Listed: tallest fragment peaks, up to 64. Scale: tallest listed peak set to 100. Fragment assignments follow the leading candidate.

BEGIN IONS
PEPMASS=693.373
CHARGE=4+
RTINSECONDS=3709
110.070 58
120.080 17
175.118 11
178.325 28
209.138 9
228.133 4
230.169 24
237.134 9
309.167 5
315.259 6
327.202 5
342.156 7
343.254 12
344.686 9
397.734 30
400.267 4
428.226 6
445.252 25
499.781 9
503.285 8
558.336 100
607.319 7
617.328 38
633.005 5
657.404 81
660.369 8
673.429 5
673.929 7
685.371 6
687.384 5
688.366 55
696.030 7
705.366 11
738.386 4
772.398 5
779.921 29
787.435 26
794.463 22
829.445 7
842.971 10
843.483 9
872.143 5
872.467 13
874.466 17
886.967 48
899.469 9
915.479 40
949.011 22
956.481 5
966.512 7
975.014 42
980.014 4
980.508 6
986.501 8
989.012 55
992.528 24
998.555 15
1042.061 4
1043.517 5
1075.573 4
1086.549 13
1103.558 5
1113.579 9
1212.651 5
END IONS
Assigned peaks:
mz,ion
558.336,y5
657.404,y6
110.070,immonium H
688.366,b4
989.012,b14^2+
886.967,b12^2+
915.479,b13^2+
617.328,b3
397.734,y7^2+
779.921,b10^2+
787.435,b5
445.252,y4
992.528,y16^2+
230.169,cleaved tag
794.463,y7
949.011,y15^2+
874.466,b6
120.080,immonium F
998.555,y9
1086.549,b8
343.254,b1
175.118,y1
705.366,b15^3+
842.971,y13^2+
209.138,internal-HV-CO
499.781,y9^2+
899.469,internal-PDK(+229.16)DVD
1113.579,y10
237.134,internal-HV
660.369,a4
503.285,b2
342.156,internal-GFH
829.445,b11^2+
980.508,b14-H2O^2+ isotope
315.259,a1
685.371,internal-PDK(+229.16)D
428.226,y4-NH3
327.202,internal-VIN
1212.651,y11
633.005,y15^3+
687.384,internal-DK(+229.16)DV
1042.061,y17^2+
738.386,b16^3+
228.133,internal-IN
980.014,b14-H2O^2+
Likeliest peptide: (+229.16)-IC(+57.02)NAVSPDK(+229.16)DVDGFHVINVGR (confident, 99%)
Modifications: a TMT 6/10/11-plex tag on the N-terminus, carbamidomethylation on C2 and a TMT 6/10/11-plex tag on K9
Elemental formula: C115[13C]8H198N32[15N]2O36S
Monoisotopic mass: 2769.4638 Da
Matched intensity: 84%
Cleavages seen: 16 of 20
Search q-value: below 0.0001
Protein: Bifunctional methylenetetrahydrofolate dehydrogenase/cyclohydrolase, mitochondrial (MTHFD2, P13995)
Protein's organism: Homo sapiens

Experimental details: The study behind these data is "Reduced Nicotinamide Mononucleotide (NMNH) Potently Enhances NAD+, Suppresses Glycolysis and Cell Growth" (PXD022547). The sample was prepared from Homo sapiens. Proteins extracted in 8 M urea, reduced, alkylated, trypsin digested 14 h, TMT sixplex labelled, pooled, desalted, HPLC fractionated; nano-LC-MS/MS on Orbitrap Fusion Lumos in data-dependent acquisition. Recorded for this sample: material: cultured cells. Protease: trypsin. The instrument in this experiment was Orbitrap Fusion Lumos; ions were fragmented by HCD.